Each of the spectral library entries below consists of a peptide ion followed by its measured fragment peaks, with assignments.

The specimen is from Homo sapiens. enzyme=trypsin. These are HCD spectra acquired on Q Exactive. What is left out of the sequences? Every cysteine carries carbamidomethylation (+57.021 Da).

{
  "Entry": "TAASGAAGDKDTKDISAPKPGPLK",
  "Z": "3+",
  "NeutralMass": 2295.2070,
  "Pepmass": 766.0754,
  "peakList": [
  {"mz": 129.102, "intensity": 8694, "annotation": "y1-H2O"},
  {"mz": 130.086, "intensity": 1568, "annotation": "y1-NH3"},
  {"mz": 145.097, "intensity": 6775, "annotation": "a2"},
  {"mz": 147.112, "intensity": 1557, "annotation": "y1"},
  {"mz": 173.092, "intensity": 10000, "annotation": "b2"},
  {"mz": 209.184, "intensity": 1424},
  {"mz": 209.194, "intensity": 1245},
  {"mz": 240.134, "intensity": 5252},
  {"mz": 244.129, "intensity": 3193, "annotation": "b3"},
  {"mz": 258.144, "intensity": 2921},
  {"mz": 276.154, "intensity": 1091},
  {"mz": 303.871, "intensity": 1079},
  {"mz": 329.181, "intensity": 1369},
  {"mz": 511.323, "intensity": 5878, "annotation": "y5"},
  {"mz": 625.245, "intensity": 1466},
  {"mz": 645.303, "intensity": 1261, "annotation": "b14^2+"},
  {"mz": 664.839, "intensity": 2871},
  {"mz": 685.358, "intensity": 1074},
  {"mz": 709.045, "intensity": 2910},
  {"mz": 724.837, "intensity": 1370},
  {"mz": 733.843, "intensity": 1422},
  {"mz": 736.472, "intensity": 6240, "annotation": "y7"},
  {"mz": 748.334, "intensity": 1062},
  {"mz": 756.836, "intensity": 3241},
  {"mz": 797.954, "intensity": 1576, "annotation": "y15^2+"},
  {"mz": 807.505, "intensity": 1331, "annotation": "y8"},
  {"mz": 868.491, "intensity": 1375},
  {"mz": 883.986, "intensity": 2958, "annotation": "y17^2+"},
  {"mz": 894.537, "intensity": 6219, "annotation": "y9"},
  {"mz": 906.526, "intensity": 1487},
  {"mz": 913.397, "intensity": 1334},
  {"mz": 919.500, "intensity": 3936, "annotation": "y18^2+"},
  {"mz": 955.022, "intensity": 1464, "annotation": "y19^2+"},
  {"mz": 983.533, "intensity": 4386, "annotation": "y20^2+"},
  {"mz": 1007.620, "intensity": 1786, "annotation": "y10"},
  {"mz": 1027.042, "intensity": 6974, "annotation": "y21^2+"},
  {"mz": 1062.567, "intensity": 5910, "annotation": "y22^2+"},
  {"mz": 1138.501, "intensity": 1228},
  {"mz": 1202.502, "intensity": 1565},
  {"mz": 1273.528, "intensity": 1489}
]
}
Confidence in the match: confident, 99%

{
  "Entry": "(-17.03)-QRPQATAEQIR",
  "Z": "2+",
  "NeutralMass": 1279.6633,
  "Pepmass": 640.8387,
  "peakList": [
  {"mz": 110.071, "intensity": 1304},
  {"mz": 112.087, "intensity": 715, "annotation": "immonium R-NH3"},
  {"mz": 115.087, "intensity": 632},
  {"mz": 129.102, "intensity": 2445},
  {"mz": 130.086, "intensity": 581},
  {"mz": 147.113, "intensity": 754},
  {"mz": 158.092, "intensity": 809, "annotation": "y1-NH3"},
  {"mz": 160.145, "intensity": 617},
  {"mz": 160.204, "intensity": 1330},
  {"mz": 160.212, "intensity": 944},
  {"mz": 167.081, "intensity": 680},
  {"mz": 175.119, "intensity": 4475, "annotation": "y1"},
  {"mz": 185.092, "intensity": 690},
  {"mz": 226.118, "intensity": 1252, "annotation": "PQ internal"},
  {"mz": 240.145, "intensity": 1518, "annotation": "a2"},
  {"mz": 268.140, "intensity": 8004, "annotation": "b2"},
  {"mz": 271.176, "intensity": 594, "annotation": "y2-NH3"},
  {"mz": 416.261, "intensity": 1670, "annotation": "y3"},
  {"mz": 476.225, "intensity": 541, "annotation": "b4-NH3"},
  {"mz": 498.759, "intensity": 808, "annotation": "y9-NH3^2+"},
  {"mz": 507.272, "intensity": 2879, "annotation": "y9^2+"},
  {"mz": 545.303, "intensity": 795, "annotation": "y4"},
  {"mz": 616.340, "intensity": 1349, "annotation": "y5"},
  {"mz": 618.825, "intensity": 1237},
  {"mz": 629.299, "intensity": 681},
  {"mz": 631.834, "intensity": 904, "annotation": "precursor-H2O^2+"},
  {"mz": 632.329, "intensity": 906, "annotation": "precursor-NH3^2+"},
  {"mz": 665.337, "intensity": 667, "annotation": "b6"},
  {"mz": 717.387, "intensity": 2068, "annotation": "y6"},
  {"mz": 736.371, "intensity": 1104, "annotation": "b7"},
  {"mz": 788.424, "intensity": 2278, "annotation": "y7"},
  {"mz": 829.419, "intensity": 519},
  {"mz": 837.425, "intensity": 522, "annotation": "a8"},
  {"mz": 865.414, "intensity": 3216, "annotation": "b8"},
  {"mz": 916.484, "intensity": 593, "annotation": "y8"},
  {"mz": 993.472, "intensity": 2521, "annotation": "b9"},
  {"mz": 1013.534, "intensity": 10000, "annotation": "y9"},
  {"mz": 1067.466, "intensity": 536},
  {"mz": 1078.562, "intensity": 2066, "annotation": "a10"},
  {"mz": 1106.555, "intensity": 1671, "annotation": "b10"}
]
}
Confidence in the match: confident, 99%